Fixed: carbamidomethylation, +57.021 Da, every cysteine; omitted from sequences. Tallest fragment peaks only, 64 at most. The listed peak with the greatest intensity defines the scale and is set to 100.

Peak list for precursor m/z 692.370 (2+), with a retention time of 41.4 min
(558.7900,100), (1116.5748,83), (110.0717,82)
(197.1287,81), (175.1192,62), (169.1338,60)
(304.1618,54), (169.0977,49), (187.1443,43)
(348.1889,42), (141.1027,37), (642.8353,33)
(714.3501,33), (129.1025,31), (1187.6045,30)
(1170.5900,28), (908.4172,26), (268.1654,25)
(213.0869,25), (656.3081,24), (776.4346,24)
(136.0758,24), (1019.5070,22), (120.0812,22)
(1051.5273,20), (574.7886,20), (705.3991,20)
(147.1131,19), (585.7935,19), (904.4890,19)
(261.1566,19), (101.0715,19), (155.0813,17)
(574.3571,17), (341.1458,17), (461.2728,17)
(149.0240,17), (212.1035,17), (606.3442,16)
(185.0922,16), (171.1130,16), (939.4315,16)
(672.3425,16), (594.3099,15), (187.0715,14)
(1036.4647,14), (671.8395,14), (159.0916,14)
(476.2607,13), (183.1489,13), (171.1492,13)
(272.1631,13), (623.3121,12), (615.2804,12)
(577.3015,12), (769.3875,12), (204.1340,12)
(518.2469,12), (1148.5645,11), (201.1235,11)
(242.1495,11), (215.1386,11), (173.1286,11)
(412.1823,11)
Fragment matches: y1 147.11, y2 204.13, y3 261.16, y4 348.19, y5 461.27, y6 574.36, y7 705.40, y8 776.43, y9 904.49, y11 1116.57, y11++ 558.79, y12 1187.60, y12++ 594.31, y13++ 642.84, b2 197.13, b3 268.17, y1-H2O 129.10, y12-NH3 1170.59, y12-NH3++ 585.79, a2 169.13, internal PA-CO 141.10, internal PA 169.10, internal IS-CO 173.13, internal PD-CO 185.09, internal IS 201.12, internal PD 213.09, internal PDQ 341.15, internal APDQ 412.18, internal PDQAML 656.31, immonium Q 101.07
Potential peptides:
  VPAPDQAMLISGGK - 99%
Formula: C60H102N16O19S; Share of listed intensity explained: 56%; Cleavages seen: 12 of 13; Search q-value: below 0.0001; Source protein: Membrane protein (Partial) putative signaling pathway G-protein coupled receptor protein (FRAAL0521, Q0RTA5); Protein positions: 6-19; Taxon: Frankia alni; Order not shown by the fragments: P4-D5

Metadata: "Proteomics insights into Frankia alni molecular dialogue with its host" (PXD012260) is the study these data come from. In terms of species, the sample is from Frankia alni ACN14a. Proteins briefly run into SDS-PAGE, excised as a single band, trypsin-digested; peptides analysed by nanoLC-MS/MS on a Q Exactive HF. Sample details: strain: ACN14a. The protein sample was treated with trypsin for digestion.